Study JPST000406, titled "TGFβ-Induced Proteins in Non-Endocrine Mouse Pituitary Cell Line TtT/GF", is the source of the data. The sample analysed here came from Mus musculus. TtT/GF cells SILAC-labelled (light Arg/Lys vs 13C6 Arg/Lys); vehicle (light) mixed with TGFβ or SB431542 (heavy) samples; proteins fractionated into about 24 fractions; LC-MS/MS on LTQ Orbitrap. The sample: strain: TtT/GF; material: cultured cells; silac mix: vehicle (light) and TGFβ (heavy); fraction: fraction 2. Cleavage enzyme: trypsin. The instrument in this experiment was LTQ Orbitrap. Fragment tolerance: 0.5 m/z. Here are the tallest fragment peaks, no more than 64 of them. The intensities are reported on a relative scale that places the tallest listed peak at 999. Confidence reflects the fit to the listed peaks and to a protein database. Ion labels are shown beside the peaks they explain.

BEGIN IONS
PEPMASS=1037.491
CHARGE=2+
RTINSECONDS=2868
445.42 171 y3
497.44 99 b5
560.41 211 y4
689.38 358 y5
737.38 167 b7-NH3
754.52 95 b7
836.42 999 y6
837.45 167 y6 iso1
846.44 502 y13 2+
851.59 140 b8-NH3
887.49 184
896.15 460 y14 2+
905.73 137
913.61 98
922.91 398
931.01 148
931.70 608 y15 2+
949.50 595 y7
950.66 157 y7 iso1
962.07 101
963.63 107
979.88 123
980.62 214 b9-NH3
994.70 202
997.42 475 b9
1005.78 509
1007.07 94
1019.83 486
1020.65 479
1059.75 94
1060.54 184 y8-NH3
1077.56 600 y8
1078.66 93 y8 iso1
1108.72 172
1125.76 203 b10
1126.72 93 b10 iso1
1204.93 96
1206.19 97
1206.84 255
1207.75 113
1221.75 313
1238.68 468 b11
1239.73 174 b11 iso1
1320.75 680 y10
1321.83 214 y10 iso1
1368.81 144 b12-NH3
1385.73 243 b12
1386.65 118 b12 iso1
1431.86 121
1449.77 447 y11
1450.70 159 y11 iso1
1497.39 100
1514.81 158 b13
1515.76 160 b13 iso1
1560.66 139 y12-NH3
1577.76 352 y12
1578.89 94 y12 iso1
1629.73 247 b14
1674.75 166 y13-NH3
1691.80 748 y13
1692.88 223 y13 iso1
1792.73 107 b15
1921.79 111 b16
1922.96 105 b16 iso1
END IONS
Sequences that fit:
  VLAVNQENEQLM(ox)EDYEK(+6)	99%
Elemental formula: C81[13C]6H138N22O34S | Calculated mass: 2072.9668 Da | Cleavages seen: 14 of 16 | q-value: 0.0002 | Protein: Alpha-actinin-1 (Actn1, Q7TPR4) | Protein positions: 265-281